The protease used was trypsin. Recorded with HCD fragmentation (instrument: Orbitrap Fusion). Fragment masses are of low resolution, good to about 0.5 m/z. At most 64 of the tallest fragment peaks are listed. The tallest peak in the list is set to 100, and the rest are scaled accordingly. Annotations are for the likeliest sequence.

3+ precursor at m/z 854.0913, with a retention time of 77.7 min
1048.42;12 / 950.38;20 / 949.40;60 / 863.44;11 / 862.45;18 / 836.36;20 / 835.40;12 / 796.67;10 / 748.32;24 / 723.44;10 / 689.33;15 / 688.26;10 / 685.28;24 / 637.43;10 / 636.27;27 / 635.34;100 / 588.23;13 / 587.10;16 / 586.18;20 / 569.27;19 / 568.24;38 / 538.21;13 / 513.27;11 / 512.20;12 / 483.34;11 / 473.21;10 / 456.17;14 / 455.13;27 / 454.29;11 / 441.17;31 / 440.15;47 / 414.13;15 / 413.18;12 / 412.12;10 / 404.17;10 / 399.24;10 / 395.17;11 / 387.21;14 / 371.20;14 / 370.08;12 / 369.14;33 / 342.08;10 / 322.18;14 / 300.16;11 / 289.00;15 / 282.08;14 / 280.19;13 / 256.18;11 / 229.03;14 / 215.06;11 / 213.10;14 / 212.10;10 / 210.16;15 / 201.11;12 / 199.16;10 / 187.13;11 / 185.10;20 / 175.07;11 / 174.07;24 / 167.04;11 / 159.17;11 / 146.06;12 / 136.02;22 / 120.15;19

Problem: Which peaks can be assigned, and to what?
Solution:
m/z 175.07: y1
m/z 322.18: y2
m/z 538.21: y4
m/z 748.32: y6
m/z 862.45: y7
m/z 949.40: y8
m/z 1048.42: y9
m/z 174.07: b1
m/z 289.00: b2
m/z 473.21: b4
m/z 586.18: b5
m/z 685.28: b6
m/z 455.13: b4-H2O
m/z 568.24: b5-H2O
m/z 146.06: a1
m/z 635.34: y5 or b11^2
m/z 120.15: immonium F
m/z 863.44: y7 13C
m/z 950.38: y8 13C

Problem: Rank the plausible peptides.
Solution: (+42.01)-MDPSLVLEQTIQDVSNLPSEFR
Confidence: confident

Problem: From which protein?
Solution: Chromatin modification-related protein YNG2 (YNG2, P38806), residues 1 to 22.

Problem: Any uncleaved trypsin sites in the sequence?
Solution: Zero.